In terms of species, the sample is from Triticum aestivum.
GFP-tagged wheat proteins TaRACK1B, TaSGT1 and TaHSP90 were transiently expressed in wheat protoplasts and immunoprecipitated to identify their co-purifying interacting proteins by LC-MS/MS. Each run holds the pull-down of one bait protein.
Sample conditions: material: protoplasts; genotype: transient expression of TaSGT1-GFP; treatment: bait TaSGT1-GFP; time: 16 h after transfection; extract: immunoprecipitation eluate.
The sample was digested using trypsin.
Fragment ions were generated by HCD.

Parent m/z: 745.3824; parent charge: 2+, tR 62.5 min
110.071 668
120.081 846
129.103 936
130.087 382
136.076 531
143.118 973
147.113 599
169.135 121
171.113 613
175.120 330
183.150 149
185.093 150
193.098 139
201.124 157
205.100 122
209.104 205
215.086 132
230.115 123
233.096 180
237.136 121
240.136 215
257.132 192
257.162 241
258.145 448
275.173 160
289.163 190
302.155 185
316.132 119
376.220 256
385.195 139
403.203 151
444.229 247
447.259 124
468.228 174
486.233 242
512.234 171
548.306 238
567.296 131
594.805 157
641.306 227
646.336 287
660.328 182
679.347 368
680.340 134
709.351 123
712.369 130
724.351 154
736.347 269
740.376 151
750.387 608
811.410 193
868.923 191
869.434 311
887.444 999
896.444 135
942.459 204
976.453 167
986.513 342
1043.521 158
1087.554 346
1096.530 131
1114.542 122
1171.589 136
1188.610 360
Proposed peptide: GLMTTVHAMTATQK (99%)
Chemical formula: C62H108N18O20S2 | Monoisotopic mass: 1488.7429 Da | Share of listed intensity explained: 68% | Bond coverage: 12 of 13 | Precursor neutral mass: 1488.750 Da | Cleavage: one end was not made by the enzyme
Peak identities:
imm H: 110.071
y1-H2O: 129.103
y1-NH3: 130.087
a2: 143.118
y1: 147.113
b2: 171.113
internal TV: 201.124
internal MT-CO: 205.100
internal HA: 209.104
internal MT-H2O: 215.086
internal TQ: 230.115
internal MT: 233.096
internal VH: 237.136
y2-H2O: 257.162
y2-NH3: 258.145
y2: 275.173
b3: 302.155
y3: 376.220
b4-H2O: 385.195
b4: 403.203
y8^2: 444.229
y4: 447.259
y5: 548.306
y11^2: 594.805
y12^2: 660.328
y6: 679.347
b7: 740.376
y7: 750.387
b8: 811.410
y8-H2O: 869.434
y8: 887.444
b9: 942.459
y9: 986.513
y10: 1087.554
b11-H2O: 1096.530
b11: 1114.542
y11-NH3: 1171.589
y11: 1188.610